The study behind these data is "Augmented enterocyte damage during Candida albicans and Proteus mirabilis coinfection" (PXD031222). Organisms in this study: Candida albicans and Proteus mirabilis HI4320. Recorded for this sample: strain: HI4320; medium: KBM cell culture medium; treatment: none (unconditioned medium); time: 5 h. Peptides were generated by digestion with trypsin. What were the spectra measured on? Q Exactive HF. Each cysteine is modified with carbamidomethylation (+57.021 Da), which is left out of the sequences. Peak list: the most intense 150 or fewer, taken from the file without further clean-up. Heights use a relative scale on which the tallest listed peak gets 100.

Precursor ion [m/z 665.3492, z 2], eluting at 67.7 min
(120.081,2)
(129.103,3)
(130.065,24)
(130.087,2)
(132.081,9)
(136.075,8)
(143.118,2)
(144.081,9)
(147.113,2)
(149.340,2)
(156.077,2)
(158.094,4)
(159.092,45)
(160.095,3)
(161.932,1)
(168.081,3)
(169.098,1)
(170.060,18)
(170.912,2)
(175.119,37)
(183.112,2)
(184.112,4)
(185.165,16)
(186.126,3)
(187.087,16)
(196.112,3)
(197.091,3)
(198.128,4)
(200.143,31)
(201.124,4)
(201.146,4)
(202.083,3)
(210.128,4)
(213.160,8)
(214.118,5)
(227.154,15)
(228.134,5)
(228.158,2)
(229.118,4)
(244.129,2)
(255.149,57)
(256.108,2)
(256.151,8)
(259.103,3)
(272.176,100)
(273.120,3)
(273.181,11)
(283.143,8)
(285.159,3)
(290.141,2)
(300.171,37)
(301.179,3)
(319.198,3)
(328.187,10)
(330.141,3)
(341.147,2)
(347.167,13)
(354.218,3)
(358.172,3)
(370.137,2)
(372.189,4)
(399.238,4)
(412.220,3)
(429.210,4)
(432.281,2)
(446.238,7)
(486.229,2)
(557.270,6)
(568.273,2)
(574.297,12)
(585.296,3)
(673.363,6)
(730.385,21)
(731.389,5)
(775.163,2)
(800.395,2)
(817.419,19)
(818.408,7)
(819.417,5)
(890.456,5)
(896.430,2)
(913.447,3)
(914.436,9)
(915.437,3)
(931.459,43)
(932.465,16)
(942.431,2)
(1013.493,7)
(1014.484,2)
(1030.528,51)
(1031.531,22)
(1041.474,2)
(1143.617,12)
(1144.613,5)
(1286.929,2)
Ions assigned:
| m/z | ion |
|---|---|
| 175.119 | y1 |
| 347.167 | y3 |
| 446.238 | y4 |
| 574.297 | y5 |
| 673.363 | y6 |
| 730.385 | y7 |
| 817.419 | y8 |
| 931.459 | y9 |
| 1030.528 | y10 |
| 1143.617 | y11 |
| 300.171 | b2 |
| 399.238 | b3 |
| 158.094 | y1-NH3 |
| 273.120 | y2-NH3 |
| 330.141 | y3-NH3 |
| 429.210 | y4-NH3 |
| 557.270 | y5-NH3 |
| 800.395 | y8-NH3 |
| 913.447 | y9-H2O |
| 914.436 | y9-NH3 |
| 1013.493 | y10-NH3 |
| 272.176 | a2 |
| 185.165 | internal LV-CO |
| 202.083 | internal NS |
| 213.160 | internal LV |
| 214.118 | internal VN |
| 228.134 | internal VQ |
| 244.129 | internal SGV |
| 259.103 | internal NSG |
| 358.172 | internal VNSG |
| 372.189 | internal SGVQ |
| 159.092 | immonium W |
| 160.095 | immonium W+i |
| 273.181 | a2+i |
| 731.389 | y7+i |
| 915.437 | y9-NH3+i |
| 932.465 | y9+i |
| 1031.531 | y10+i |
| 1144.613 | y11+i |
Leading candidate: WLVNSGVQVGDR, 99%
Molecular formula: C58H92N18O18; Monoisotopic mass: 1328.6837 Da; Precursor error: +0.1 ppm; Cleavages seen: 10 of 11; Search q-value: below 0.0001; Protein: Multidrug efflux protein (acrA, B4EU70); Location: 347-358; Measured neutral mass: 1328.684 Da; Stretches of unproven order: G10-D11